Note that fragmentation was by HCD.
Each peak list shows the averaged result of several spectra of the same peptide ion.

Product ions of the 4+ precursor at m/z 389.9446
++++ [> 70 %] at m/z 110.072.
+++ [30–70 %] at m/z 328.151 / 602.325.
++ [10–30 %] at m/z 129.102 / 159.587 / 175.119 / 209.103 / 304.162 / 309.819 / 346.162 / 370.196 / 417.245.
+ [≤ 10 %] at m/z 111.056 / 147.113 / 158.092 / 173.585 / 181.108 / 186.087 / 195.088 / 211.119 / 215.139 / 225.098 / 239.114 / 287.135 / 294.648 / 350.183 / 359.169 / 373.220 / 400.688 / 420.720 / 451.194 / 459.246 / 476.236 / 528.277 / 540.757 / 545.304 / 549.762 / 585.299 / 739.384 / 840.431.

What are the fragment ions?
110.072 is imm. H, 158.092 is y_1-NH3, 173.585 is b_3^2+, 175.119 is y_1, 181.108 is a_2, 186.087 is int(GQ), 195.088 is int(HG), 209.103 is b_2, 211.119 is int(TH-CO), 239.114 is int(TH), 287.135 is y_2-NH3, 294.648 is b_5^2+, 304.162 is y_2, 328.151 is b_3-H2O, 346.162 is b_3, 359.169 is b_6^2+, 370.196 is y_6^2+, 400.688 is b_7-H2O^2+, 417.245 is y_3, 420.720 is y_7^2+, 459.246 is b_4, 476.236 is y_8-H2O^2+, 528.277 is y_4-NH3, 540.757 is y_9-H2O^2+, 545.304 is y_4, 549.762 is y_9^2+, 585.299 is y_5-NH3, 602.325 is y_5, 739.384 is y_6, 840.431 is y_7

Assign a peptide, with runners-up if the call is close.
  HAHLEETHGQIER: confident, 99%

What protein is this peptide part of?
Protein YciF (yciF, P21362), residues 45 to 57.

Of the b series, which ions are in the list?
b2, b3, b4, b5 and b6.

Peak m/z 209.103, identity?
At m/z 209.103: b_2, corresponding to the first 2 residues (HA), charge 1+.